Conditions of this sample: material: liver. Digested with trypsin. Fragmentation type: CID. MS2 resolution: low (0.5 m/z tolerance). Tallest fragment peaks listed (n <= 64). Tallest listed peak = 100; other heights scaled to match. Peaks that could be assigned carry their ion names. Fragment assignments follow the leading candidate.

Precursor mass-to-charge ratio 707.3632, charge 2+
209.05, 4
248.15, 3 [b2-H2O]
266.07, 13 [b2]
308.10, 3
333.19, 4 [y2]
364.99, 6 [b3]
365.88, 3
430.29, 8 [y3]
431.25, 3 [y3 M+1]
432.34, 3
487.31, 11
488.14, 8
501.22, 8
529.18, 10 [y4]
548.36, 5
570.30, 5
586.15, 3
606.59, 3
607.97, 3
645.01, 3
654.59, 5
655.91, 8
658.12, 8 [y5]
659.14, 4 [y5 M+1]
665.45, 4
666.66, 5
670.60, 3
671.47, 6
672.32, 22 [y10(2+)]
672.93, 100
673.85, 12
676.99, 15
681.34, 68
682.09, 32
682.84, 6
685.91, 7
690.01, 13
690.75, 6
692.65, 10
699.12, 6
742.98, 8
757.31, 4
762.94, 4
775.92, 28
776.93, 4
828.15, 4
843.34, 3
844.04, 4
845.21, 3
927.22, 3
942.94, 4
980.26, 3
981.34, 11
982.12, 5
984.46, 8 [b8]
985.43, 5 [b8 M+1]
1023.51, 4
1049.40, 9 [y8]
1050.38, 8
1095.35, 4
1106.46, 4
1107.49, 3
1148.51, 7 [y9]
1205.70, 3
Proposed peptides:
- AH(cam)VYVEEVPWK (very low, 10%)
- AHVYVEE(cam)VPWK (very low, 10%)
- AHVYVE(cam)EVPWK (very low, 10%)
- (cam)-AHVYVEEVPWK (very low, 10%)
Precursor neutral mass: 1412.712 Da